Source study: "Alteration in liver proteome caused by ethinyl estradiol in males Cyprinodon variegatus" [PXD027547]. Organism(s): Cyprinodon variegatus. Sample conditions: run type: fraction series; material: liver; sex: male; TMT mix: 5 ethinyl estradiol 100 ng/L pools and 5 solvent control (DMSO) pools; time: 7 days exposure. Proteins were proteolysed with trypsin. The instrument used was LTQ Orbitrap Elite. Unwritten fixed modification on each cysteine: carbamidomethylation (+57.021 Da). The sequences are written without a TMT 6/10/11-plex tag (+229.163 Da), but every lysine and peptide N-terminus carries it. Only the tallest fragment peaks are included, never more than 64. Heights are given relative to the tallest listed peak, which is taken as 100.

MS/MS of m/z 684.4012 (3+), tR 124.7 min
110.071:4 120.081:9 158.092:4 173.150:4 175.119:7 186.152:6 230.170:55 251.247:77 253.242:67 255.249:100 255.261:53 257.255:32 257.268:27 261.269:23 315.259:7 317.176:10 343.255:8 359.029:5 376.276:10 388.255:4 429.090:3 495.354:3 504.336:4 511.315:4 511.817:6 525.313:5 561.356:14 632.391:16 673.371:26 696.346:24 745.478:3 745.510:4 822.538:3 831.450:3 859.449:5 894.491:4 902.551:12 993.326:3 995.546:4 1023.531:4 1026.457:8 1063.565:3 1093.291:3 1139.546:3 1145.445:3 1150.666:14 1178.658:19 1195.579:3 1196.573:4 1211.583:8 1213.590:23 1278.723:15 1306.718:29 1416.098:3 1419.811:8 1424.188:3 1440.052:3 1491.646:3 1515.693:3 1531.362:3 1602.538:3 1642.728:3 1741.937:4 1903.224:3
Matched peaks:
y1	376.276
y2	504.336
y3	561.356
y4	632.391
y5	745.478
b3	902.551
b4^2+	525.313
b5	1178.658
b6	1306.718
b7	1419.811
a1	388.255
a2	745.510
a5	1150.666
a6	1278.723
immonium F	120.081
intact tag	230.170
ID: WKEFEQLAGQK (almost certain, 99%)
Mods: only the fixed ones | Chemical formula: C87[13C]12H154N19[15N]3O24 | Backbone bonds with an ion: 8 of 10 | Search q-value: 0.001 | Protein match: Spectrin beta chain (A0A3Q2GIH4) | Location: 848-858 | Taxon: Cyprinodon variegatus | Observed mass: 2050.182 Da | Order not shown by the fragments: W1-E3